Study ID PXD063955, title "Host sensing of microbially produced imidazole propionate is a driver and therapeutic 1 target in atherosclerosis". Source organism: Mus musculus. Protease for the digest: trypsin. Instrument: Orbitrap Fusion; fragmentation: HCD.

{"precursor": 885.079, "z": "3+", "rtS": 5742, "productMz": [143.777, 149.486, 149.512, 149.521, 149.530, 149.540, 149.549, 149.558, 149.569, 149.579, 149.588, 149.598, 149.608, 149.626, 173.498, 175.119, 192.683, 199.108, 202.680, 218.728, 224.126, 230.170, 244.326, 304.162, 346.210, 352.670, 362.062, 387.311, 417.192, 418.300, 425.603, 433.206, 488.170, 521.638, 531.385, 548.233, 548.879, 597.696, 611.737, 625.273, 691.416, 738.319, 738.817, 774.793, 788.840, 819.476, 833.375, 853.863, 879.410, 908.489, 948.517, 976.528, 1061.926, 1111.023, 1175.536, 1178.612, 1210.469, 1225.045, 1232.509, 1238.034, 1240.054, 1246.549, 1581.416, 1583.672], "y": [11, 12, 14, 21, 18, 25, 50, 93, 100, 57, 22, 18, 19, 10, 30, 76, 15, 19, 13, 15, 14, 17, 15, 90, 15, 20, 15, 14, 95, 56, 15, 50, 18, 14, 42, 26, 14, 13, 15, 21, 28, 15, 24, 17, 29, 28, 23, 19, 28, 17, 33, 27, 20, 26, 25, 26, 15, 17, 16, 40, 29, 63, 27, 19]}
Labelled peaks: 175.119 -> y(1); 304.162 -> y(2); 433.206 -> y(3); 548.233 -> y(4); 352.670 -> y(5)++; 833.375 -> y(6); 417.192 -> y(6)++; 625.273 -> y(10)++; 738.319 -> y(12)++; 788.840 -> y(13)++; 1061.926 -> y(17)++; 418.300 -> b(1); 531.385 -> b(2); 691.416 -> b(3); 819.476 -> b(4); 948.517 -> b(5); 1178.612 -> b(7); 1111.023 -> b(16)++; 1175.536 -> b(17)++; 1240.054 -> b(18)++; 1232.509 -> y(10)-NH3; 879.410 -> parent-NH3+++; 199.108 -> int TP; 738.817 -> y(12)++ 13C
Leading candidate: (+304.21)-LLC(+57.02)QEETPEATEDERDEER
Conf.: 99%
Alternative assignments: none
Modified residues: a TMTpro tag on the N-terminus and carbamidomethylation on C3
Intensity explained: 46%
Cleavages seen: 14 of 18
Protein: RNA N(6)-adenosine-methyltransferase METTL16 (Mettl16, Q9CQG2)
Species: Mus musculus